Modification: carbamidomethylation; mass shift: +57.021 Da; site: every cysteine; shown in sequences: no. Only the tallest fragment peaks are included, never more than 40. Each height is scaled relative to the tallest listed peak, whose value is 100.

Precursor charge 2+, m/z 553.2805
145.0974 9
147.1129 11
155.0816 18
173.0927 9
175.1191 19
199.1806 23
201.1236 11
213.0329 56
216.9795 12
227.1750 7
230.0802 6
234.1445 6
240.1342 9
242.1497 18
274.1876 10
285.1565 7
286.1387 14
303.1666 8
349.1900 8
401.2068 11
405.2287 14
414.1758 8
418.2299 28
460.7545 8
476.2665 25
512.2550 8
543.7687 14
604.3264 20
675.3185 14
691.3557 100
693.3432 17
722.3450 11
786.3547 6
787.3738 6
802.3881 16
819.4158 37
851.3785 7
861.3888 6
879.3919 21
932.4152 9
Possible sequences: {"GDLQSQAMVR selected as M+1": 0.90}
Modified residues: none; Chemical formula: C44H77N15O16S; Explained intensity: 46%; Stretches of unproven order: G1-L3
Annotation: 175.1191: y1, 242.1497: int. LQ, 274.1876: y2, 286.1387: b3, 401.2068: y7-H2O++, 405.2287: y3, 476.2665: y4, 543.7687: precursor-H2O++, 604.3264: y5, 691.3557: y6, 802.3881: y7-NH3, 819.4158: y7

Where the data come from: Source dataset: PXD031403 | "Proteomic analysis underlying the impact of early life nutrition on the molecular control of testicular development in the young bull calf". The sample under study is from Bos taurus. Recorded for this sample: material: testes parenchyma. Proteins were subjected to digestion with trypsin. Instrument: Q Exactive (fragmentation by HCD).